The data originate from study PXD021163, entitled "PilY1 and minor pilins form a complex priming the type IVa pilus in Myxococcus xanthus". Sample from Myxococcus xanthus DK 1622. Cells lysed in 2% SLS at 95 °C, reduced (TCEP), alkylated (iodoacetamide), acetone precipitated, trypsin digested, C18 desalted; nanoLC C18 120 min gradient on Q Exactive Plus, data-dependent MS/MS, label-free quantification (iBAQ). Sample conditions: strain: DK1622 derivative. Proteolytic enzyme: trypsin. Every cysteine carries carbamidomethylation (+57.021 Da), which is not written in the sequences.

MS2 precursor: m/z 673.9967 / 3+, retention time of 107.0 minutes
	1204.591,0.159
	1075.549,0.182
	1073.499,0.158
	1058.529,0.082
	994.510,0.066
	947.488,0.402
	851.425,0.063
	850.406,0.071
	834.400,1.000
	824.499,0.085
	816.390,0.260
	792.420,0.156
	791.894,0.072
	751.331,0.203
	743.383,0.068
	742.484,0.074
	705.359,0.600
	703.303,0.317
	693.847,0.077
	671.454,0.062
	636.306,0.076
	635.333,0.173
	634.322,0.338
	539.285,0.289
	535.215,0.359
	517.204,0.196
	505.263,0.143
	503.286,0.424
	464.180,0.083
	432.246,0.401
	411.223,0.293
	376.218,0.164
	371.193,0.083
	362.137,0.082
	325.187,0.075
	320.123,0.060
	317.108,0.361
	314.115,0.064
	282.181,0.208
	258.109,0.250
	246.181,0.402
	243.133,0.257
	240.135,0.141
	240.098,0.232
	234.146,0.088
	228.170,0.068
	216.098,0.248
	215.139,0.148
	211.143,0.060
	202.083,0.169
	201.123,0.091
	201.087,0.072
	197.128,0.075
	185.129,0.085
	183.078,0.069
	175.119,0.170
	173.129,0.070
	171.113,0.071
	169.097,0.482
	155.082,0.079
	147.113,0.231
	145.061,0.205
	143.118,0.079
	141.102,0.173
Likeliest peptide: SGGDFAPAIEQIEAMAGEVK
Match probability: 99%
PTMs: none
Elemental formula: C87H138N22O31S
Theoretical neutral mass: 2018.9619 Da
Error: +3.1 ppm
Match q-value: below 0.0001
Taxon: Myxococcus xanthus
Neutral mass: 2018.968 Da
Stretches of unproven order: S1-G2, P7-A8, G17-E18
Fragment annotation:
int AP-CO	141.10
b2	145.06
y1	147.11
int AP	169.10
int EA-H2O	183.08
int AI	185.13
int EA	201.09
b3	202.08
int IE-CO	215.14
y2-H2O	228.17
int EQ-H2O	240.10
int APA	240.14
int IE	243.13
y2	246.18
int EQ	258.11
int PAI	282.18
b4	317.11
int GDF	320.12
int IEQ	371.19
int PAIE	411.22
y4	432.25
b5	464.18
y5	503.29
b6-H2O	517.20
b6	535.22
int PAIEQ	539.29
y6	634.32
b8	703.30
y7	705.36
y14^2	743.38
b9	816.39
y8	834.40
y9	947.49
y10-NH3	1058.53
b11	1073.50
y10	1075.55
y11	1204.59